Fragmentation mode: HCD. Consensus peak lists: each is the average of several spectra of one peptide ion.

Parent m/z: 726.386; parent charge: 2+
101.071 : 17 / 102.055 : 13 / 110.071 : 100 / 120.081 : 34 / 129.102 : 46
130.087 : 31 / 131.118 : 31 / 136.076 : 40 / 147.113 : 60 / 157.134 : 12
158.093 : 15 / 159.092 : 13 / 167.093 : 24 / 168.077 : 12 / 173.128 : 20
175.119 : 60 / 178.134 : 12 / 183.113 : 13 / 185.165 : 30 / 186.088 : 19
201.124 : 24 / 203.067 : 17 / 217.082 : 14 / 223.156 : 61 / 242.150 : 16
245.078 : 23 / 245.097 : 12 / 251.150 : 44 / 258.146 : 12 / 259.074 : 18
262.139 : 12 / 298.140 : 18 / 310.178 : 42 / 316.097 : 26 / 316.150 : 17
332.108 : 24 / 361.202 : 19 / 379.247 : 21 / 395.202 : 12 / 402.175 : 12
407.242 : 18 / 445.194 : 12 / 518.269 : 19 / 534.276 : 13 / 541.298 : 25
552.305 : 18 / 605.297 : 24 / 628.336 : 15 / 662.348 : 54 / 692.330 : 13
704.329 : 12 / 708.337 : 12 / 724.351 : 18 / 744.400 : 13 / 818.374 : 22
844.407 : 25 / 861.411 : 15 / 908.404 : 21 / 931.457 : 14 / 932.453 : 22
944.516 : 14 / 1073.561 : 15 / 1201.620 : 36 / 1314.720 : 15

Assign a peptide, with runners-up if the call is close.
VIGHLAHGN[+0.9840]LEYK (99%)

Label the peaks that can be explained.
102.06	imm(E)
110.07	imm(H)
129.10	y1-H2O
130.09	y1-NH3
136.08	imm(Y)
147.11	y1
185.17	a2
310.18	y2
379.25	a4
407.24	b4
552.31	y4
724.35	y6
861.41	y7
932.45	y8

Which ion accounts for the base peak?
m/z 110.071 = imm(H); the immonium ion of histidine.